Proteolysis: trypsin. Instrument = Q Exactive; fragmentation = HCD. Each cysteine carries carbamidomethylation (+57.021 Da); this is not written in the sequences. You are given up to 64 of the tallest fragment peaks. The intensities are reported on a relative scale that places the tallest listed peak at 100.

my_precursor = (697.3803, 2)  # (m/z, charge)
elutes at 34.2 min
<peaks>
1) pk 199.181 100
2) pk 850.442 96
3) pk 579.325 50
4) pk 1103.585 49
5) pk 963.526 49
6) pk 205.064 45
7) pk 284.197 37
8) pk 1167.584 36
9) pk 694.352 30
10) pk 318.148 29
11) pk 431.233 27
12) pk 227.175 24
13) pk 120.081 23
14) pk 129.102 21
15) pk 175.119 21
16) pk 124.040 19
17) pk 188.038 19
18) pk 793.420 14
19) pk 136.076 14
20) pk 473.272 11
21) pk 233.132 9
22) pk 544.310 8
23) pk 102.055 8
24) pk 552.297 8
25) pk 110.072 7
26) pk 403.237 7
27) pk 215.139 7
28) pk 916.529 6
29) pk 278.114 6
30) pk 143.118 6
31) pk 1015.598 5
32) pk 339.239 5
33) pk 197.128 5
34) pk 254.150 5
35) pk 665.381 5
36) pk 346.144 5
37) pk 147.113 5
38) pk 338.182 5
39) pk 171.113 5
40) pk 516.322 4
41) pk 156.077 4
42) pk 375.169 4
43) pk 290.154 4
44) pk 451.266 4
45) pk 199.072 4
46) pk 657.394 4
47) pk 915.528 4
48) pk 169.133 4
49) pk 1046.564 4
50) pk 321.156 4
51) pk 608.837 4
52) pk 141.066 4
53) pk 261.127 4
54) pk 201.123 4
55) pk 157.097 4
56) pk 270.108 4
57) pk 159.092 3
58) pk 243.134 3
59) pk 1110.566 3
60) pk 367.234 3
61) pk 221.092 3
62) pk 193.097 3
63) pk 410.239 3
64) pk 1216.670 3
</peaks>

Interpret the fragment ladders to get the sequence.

Since the precursor at m/z 697.3803 has charge 2+, its neutral mass is 1392.746 Da.

In the y series, reading runs from the C-terminus and begins at water plus a proton (19.018):
y1 175.119: +156.101 = R
y2 338.182: +163.063 = Y
y3 451.266: +113.084 = L/I
y 579.325: +128.059 = perhaps Q, or A + G (order unknown)
y 694.352: +115.027 = D
y 793.420: +99.068 = V
y 850.442: +57.022 = G
y 963.526: +113.084 = L/I
y 1110.566: +147.040 = M(+15.99)
y 1167.584: +57.018 = G
What is left from the last y ion to MH+: 226.17 = a mass that would fit L/I + L/I

The b-ion series, read from the N-terminus, with a start of 1.007 (one proton):
b2 227.175: +226.168 = a mass that would fit L/I + L/I
b3 284.197: +57.022 = G
b4 431.233: +147.036 = M(+15.99)

These singly charged ions give only part of the sequence: <gap 226.168>GM[Oxidation]LGVD<gap 128.059>LYR. Each L may be isoleucine.

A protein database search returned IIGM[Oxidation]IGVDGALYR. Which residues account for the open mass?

- II: calculated 226.168, observed 226.168
- GA: calculated 128.059, observed 128.059
Whole peptide: calculated 1392.744 Da, measured 1392.746.

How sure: secure
Peak annotations:
ion	m/z
a2	199.18
y8	850.44
y5	579.33
y11-CH4SO	1103.59
y9	963.53
int GM[Oxidation]	205.06
b3	284.20
y11	1167.58
y6	694.35
int IGM[Oxidation]	318.15
b4	431.23
b2	227.18
int GV-CO	129.10
y1	175.12
y7	793.42
Imm-Y	136.08
int M[Oxidation]I-CO	233.13
a4	403.24
int IG-CO	143.12
p-CH4SO^2	665.38
y2	338.18
int IG	171.11
int GM[Oxidation]IG	375.17
y3	451.27
y10-CH4SO	1046.56
y2-NH3	321.16
int M[Oxidation]I	261.13
int GV	157.10
y10	1110.57
b4-CH4SO	367.23
y12-CH4SO	1216.67